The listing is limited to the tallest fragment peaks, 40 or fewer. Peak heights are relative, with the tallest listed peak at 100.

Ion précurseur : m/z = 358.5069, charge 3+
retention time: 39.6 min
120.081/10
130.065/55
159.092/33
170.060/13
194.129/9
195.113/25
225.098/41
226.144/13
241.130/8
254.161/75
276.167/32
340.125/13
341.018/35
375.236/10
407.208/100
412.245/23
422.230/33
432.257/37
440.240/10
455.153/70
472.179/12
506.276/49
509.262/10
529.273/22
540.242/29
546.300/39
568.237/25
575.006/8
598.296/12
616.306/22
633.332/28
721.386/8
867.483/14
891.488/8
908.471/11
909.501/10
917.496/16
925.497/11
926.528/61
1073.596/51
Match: SHDDIVTRM, 99%
Modified residues: none; Calculated monoisotopic mass: 1072.4971 Da; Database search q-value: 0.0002; From protein: Histone acetyltransferase KAT5 (KAT5, Q92993); Residues: 221-229; Taxon: Homo sapiens; Measured neutral mass: 1072.499 Da; Order not shown by the fragments: S1-H2, T7-M9
What each peak is: 225.098: b2 | 340.125: b3 | 407.208: y3 | 455.153: b4 | 506.276: y4 | 540.242: a5 | 568.237: b5
Likely co-fragmented peptide: RPWSNSRGL, charge 3, m/z 358.19; its peaks: 254.161: b2 | 432.257: y4 | 440.240: b3 | 546.300: y5 | 633.332: y6

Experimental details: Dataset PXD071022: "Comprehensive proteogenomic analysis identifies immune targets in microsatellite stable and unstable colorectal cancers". Taxon: Homo sapiens. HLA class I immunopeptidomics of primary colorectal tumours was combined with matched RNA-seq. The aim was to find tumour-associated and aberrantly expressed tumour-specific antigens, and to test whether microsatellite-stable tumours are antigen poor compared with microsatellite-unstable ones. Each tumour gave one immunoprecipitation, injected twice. Conditions of this sample: material: primary tumor tissue (colon); clinical group: colorectal adenocarcinoma; extract: HLA class I peptides (W6/32 immunoprecipitation). Enzyme: none (no digestion step). The instrument in this experiment was Orbitrap Ascend.